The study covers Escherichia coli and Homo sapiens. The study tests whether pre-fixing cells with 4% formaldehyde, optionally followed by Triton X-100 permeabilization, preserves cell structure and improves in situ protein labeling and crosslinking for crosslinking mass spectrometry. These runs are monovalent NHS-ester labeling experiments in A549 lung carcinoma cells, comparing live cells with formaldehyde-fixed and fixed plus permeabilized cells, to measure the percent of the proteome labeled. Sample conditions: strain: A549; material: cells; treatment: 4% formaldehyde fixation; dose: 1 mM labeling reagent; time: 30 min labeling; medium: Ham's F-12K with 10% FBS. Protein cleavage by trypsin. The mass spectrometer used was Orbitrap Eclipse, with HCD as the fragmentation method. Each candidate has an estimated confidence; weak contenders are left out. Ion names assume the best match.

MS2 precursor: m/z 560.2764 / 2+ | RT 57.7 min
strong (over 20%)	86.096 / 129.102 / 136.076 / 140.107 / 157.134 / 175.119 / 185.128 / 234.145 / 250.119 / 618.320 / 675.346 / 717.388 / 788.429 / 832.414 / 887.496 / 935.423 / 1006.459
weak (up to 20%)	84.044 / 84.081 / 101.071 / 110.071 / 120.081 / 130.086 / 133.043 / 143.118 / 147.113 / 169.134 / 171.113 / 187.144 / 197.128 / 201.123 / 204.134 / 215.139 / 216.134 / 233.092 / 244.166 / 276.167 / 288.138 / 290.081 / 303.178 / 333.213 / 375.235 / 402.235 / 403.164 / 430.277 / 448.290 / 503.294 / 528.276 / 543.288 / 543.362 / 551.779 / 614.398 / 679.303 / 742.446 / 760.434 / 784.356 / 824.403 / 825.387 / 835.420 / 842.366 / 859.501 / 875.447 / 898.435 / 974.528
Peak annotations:
m/z 935.42: y_8
m/z 157.13: a_2
m/z 185.13: b_2
m/z 86.10: immonium L/I
m/z 1006.46: y_9
m/z 618.32: y_5
m/z 717.39: y_6
m/z 832.41: y_7
m/z 175.12: y_1
m/z 503.29: y_4
m/z 201.12: int(VT)
m/z 403.16: b_4
m/z 276.17: y_2
m/z 375.24: y_3
m/z 290.08: int(ACD)
m/z 101.07: immonium Q
m/z 288.14: b_3
m/z 84.04: immonium Q-NH3
Likeliest peptide: LACDVDQVTR, very high
Mods: none
Molecular formula: C45H78N14O17S
Theoretical neutral mass: 1118.5390 Da
Intensity explained: 44%
Backbone bonds with an ion: 9 of 9
Species: Homo sapiens